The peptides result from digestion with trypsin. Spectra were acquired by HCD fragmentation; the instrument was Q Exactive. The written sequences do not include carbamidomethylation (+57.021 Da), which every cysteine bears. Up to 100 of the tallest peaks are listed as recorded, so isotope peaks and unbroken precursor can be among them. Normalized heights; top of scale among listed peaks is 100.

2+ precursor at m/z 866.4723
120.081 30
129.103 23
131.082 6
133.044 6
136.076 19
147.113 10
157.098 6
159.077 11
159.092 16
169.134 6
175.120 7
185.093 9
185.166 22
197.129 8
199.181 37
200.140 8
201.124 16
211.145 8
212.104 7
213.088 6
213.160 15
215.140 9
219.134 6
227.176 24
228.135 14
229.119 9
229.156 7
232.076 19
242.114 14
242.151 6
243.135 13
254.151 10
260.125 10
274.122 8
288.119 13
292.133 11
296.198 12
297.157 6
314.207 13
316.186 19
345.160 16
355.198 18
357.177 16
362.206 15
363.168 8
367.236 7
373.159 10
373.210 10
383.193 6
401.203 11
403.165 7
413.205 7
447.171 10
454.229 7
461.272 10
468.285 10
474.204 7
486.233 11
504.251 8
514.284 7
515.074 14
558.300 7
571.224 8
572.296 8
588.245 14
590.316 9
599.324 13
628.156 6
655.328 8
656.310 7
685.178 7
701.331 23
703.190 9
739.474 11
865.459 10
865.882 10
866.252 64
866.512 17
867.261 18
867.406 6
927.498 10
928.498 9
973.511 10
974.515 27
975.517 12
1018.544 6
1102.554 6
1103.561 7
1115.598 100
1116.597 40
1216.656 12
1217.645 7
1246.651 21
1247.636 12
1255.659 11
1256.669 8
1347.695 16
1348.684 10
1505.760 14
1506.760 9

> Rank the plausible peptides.
LLSATMPTDVLEVTNK
How sure: 99%

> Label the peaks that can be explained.
ion	m/z
y1-H2O	129.103
y1	147.113
a2	199.181
b2	227.176
SAT-H2O internal	242.114
SAT internal	260.125
b3-H2O	296.198
b3	314.207
y3	362.206
b4-H2O	367.236
LSAT internal	373.210
PTDV internal	413.205
y4	461.272
b5-H2O	468.285
y10 2+	558.300
y5	590.316
b6-H2O	599.324
PTDVLE internal	655.328
y9	1018.544
y10	1115.598
y10 M+1	1116.597
y11	1246.651
y12	1347.695
y14	1505.760
y14 M+1	1506.760

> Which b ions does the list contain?
b2 and b3.

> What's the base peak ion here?
The peak at m/z 1115.598 comes from y10, that is, the last 10 residues (PTDVLEVTNK), charge 1+.